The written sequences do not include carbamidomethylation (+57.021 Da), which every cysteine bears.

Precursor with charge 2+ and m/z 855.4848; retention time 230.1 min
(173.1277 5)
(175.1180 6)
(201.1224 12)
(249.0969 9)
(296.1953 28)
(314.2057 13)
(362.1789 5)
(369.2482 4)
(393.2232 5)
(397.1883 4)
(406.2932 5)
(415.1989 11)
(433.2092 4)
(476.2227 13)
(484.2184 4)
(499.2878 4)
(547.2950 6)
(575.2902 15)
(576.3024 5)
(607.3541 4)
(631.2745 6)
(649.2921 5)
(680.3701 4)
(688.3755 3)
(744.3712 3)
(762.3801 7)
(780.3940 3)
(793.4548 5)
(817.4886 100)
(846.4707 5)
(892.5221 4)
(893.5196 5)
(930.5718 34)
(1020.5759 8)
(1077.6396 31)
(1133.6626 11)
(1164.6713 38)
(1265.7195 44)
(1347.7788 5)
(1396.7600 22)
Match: ISIMTSFLPITLFAR 99%
Elemental formula: C81H132N18O20S
Mass error: -2.1 ppm
Intensity explained: 71%
Bond coverage: 10 of 14
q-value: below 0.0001
Residues the ladder does not order: I1-S2, P9-I10, T11-L12, F13-A14
Fragment assignments: 173.1277 -> a2 | 175.1180 -> y1 | 201.1224 -> b2 | 296.1953 -> b3-H2O | 314.2057 -> b3 | 393.2232 -> y3 | 433.2092 -> internal-SIMT | 607.3541 -> y5 | 762.3801 -> b7-H2O | 780.3940 -> b7 | 817.4886 -> y7 | 846.4707 -> p-H2O^2+ | 930.5718 -> y8 | 1077.6396 -> y9 | 1164.6713 -> y10 | 1265.7195 -> y11 | 1396.7600 -> y12

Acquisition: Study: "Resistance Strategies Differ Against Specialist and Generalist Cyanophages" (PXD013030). Recorded for this sample: organism: Synechococcus; treatment: cyanophage infection. The sample was digested using trypsin. Instrument: Q Exactive; fragmentation: HCD.